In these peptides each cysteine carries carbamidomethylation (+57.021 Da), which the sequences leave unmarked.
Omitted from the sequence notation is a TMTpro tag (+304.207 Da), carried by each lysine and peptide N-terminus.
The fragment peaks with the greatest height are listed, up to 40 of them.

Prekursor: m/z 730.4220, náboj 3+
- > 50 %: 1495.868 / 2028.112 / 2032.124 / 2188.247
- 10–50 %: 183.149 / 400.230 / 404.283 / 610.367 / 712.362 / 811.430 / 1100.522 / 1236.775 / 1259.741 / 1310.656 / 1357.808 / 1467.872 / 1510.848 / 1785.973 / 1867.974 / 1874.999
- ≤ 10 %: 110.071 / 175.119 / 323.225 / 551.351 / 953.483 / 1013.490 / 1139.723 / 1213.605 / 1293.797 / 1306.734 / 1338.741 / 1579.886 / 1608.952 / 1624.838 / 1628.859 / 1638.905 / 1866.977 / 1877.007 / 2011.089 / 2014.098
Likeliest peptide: VFQGCGPPKPLPAGR (99%)
Mods: only the fixed ones | Molecular formula: C87[13C]14H163N23[15N]4O24S | Mass error: +0.3 ppm | Share of listed intensity explained: 21% | Protein's organism: Rattus norvegicus | Precursor neutral mass: 2188.244 Da
Peaks accounted for: y(1) 175.12; y(4) 400.23; b(1) 404.28; b(2) 551.35; y(6) 610.37; b(6) 953.48; y(8) 1139.72; y(9) 1236.78; y(10) 1293.80; y(12) 1510.85; b(9) 1579.89; y(13) 1638.91; y(14) 1785.97

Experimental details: Species of origin: Rattus norvegicus. The sample: material: hippocampus; time: aged (70 weeks old at start); tmt mix: ethanol gavage and water gavage rats; fraction: 19. Digest: trypsin. Spectrometer: Q Exactive HF.